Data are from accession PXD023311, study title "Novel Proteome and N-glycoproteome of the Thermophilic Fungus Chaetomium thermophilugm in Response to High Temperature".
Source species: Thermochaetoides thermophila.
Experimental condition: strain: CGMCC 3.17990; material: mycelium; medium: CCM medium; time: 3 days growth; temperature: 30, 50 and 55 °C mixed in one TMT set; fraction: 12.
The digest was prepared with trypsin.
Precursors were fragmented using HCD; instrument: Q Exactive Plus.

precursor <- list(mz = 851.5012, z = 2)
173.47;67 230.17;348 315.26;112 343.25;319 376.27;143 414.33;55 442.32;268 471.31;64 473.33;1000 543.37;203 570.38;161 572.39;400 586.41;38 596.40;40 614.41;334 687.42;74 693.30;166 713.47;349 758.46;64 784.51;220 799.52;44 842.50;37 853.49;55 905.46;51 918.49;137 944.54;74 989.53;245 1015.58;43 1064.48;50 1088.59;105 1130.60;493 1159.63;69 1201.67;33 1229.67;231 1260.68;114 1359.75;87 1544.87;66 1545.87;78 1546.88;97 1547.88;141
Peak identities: 376.27: y1 +K(tmt) | 473.33: y2 +P | 572.39: y3 +V | 687.42: y4 +D | 758.46: y5 +A | 918.49: y6 +C(cam) | 989.53: y7 +A | 1088.59: y8 +V | 1159.63: y9 +A | 1260.68: y10 +T | 1359.75: y11 +V | 343.25: b1 +(tmt)-L | 442.32: b2 +V | 543.37: b3 +T | 614.41: b4 +A | 713.47: b5 +V | 784.51: b6 +A | 944.54: b7 +C(cam) | 1015.58: b8 +A | 1130.60: b9 +D | 1229.67: b10 +V | 596.40: b4-H2O | 315.26: a1 | 414.33: a2 | 586.41: a4 | 1201.67: a10 | 842.50: precursor-H2O²⁺ | 230.17: intact tag
Leading candidate: (tmt)-LVTAVAC(cam)ADVPK(tmt) - 0.99
Elemental formula: C70[13C]8H134N16[15N]2O21S | Monoisotopic mass: 1700.9901 Da | Precursor error: -1.3 ppm | Share of listed intensity explained: 84% | Organism: Chaetomium thermophilum | Observed mass: 1700.988 Da
Likely also present: (tmt)-AGIVPEGWSAQYGNTVPSSC(cam)SR (3+, m/z 851.42): 471.31: b3 | 570.38: b4 | 693.30: y6 | 853.49: b7 | 1064.48: y10